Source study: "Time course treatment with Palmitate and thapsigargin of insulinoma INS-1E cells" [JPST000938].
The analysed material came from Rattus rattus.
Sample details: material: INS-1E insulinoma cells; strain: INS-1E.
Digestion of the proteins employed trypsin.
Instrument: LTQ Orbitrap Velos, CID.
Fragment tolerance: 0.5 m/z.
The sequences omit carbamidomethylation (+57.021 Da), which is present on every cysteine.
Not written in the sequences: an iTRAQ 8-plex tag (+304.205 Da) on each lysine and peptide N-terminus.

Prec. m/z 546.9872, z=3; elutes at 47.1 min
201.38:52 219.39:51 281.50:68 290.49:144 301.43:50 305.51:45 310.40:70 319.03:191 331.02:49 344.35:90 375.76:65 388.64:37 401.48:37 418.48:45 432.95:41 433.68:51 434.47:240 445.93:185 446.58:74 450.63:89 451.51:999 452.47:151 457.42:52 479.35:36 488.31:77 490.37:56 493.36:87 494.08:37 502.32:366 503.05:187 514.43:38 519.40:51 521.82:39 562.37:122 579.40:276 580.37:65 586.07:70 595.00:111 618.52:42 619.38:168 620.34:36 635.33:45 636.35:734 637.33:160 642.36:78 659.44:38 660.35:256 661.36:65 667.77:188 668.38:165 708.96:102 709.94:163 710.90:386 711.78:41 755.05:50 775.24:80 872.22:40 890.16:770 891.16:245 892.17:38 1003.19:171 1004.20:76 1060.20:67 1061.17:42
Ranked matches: {"EIIDDLGQK": "high, 99%"}
Theoretical neutral mass: 1637.9450 Da; Intensity explained: 61%; Cleavages seen: 6 of 8; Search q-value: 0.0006; Precursor neutral mass: 1637.940 Da
Peak annotations:
201.38 52 ?
219.39 51 ?
281.50 68 ?
290.49 144 y2^2
301.43 50 ?
305.51 45 ?
310.40 70 ?
319.03 191 y3^2
331.02 49 ?
344.35 90 ?
375.76 65 ?
388.64 37 ?
401.48 37 ?
418.48 45 ?
432.95 41 y5^2
433.68 51 ?
434.47 240 ?
445.93 185 b5^2
446.58 74 ?
450.63 89 ?
451.51 999 y1
452.47 151 y1 iso1
457.42 52 ?
479.35 36 ?
488.31 77 ?
490.37 56 y6^2
493.36 87 b6-H2O^2
494.08 37 ?
502.32 366 b6^2
503.05 187 ?
514.43 38 ?
519.40 51 a2
521.82 39 ?
562.37 122 y2-NH3
579.40 276 y2
580.37 65 y2 iso1
586.07 70 ?
595.00 111 ?
618.52 42 ?
619.38 168 y3-NH3
620.34 36 y3-NH3 iso1
635.33 45 ?
636.35 734 y3
637.33 160 y3 iso1
642.36 78 b3-H2O
659.44 38 ?
660.35 256 b3
661.36 65 b3 iso1
667.77 188 ?
668.38 165 ?
708.96 102 ?
709.94 163 ?
710.90 386 ?
711.78 41 ?
755.05 50 ?
775.24 80 b4
872.22 40 ?
890.16 770 b5
891.16 245 b5 iso1
892.17 38 ?
1003.19 171 ?
1004.20 76 ?
1060.20 67 ?
1061.17 42 ?